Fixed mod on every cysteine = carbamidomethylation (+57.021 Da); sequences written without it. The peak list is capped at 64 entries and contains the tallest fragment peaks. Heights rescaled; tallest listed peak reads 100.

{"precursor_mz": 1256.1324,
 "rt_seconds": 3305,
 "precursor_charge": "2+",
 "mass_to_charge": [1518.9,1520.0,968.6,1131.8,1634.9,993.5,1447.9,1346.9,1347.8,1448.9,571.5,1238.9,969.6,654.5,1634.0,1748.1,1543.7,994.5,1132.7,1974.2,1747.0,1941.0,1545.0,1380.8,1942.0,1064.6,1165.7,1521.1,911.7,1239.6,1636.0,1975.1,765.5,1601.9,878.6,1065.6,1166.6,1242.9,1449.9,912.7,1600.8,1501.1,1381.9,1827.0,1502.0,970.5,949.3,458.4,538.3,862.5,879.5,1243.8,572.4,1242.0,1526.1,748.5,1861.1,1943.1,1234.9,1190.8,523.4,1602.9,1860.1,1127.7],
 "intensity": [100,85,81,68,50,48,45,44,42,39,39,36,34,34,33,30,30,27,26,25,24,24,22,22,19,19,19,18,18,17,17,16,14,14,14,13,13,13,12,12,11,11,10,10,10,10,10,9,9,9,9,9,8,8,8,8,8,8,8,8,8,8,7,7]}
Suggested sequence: MKYDNLLDATSQYGPQDLLLGR - very strong, 99%
Elemental formula: C110H175N29O36S
Error: +1.1 ppm
Share of listed intensity explained: 76%
Protein: SPbeta prophage-derived pesticidal crystal protein-like YokG (yokG, O32000)
Neutral mass: 2510.250 Da
Residues whose order the peaks leave open: K2-D4, S11-Q12, P15-D17, L19-R22
Assigned peaks: [(458.4, "y(4)"), (571.5, "y(5) +L"), (911.7, "y(8) +PQD"), (968.6, "y(9) +G"), (1131.8, "y(10) +Y"), (1346.9, "y(12) +SQ"), (1447.9, "y(13) +T"), (1518.9, "y(14) +A"), (1634.0, "y(15) +D"), (1747.0, "y(16) +L"), (1860.1, "y(17) +L"), (1974.2, "y(18) +N"), (1190.8, "y(21)(2+) +KYD"), (538.3, "b(4)"), (765.5, "b(6) +NL"), (878.6, "b(7) +L"), (993.5, "b(8) +D"), (1064.6, "b(9) +A"), (1165.7, "b(10) +T"), (1380.8, "b(12) +SQ"), (1543.7, "b(13) +Y"), (1600.8, "b(14) +G"), (1941.0, "b(17) +PQD"), (748.5, "b(6)-NH3"), (572.4, "y(5)+i"), (879.5, "b(7)+i"), (912.7, "y(8)+i"), (969.6, "y(9)+i"), (994.5, "b(8)+i"), (1065.6, "b(9)+i"), (1132.7, "y(10)+i"), (1166.6, "b(10)+i"), (1347.8, "y(12)+i"), (1381.9, "b(12)+i"), (1448.9, "y(13)+i"), (1520.0, "y(14)+i"), (1748.1, "y(16)+i"), (1861.1, "y(17)+i"), (1942.0, "b(17)+i"), (1975.1, "y(18)+i")]

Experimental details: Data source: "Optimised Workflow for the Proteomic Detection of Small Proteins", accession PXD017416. Species sampled: Bacillus subtilis subsp. subtilis str. 168. The digest was prepared with trypsin. The method of fragmentation was CID. Fragment m/z values are accurate only to about 0.5.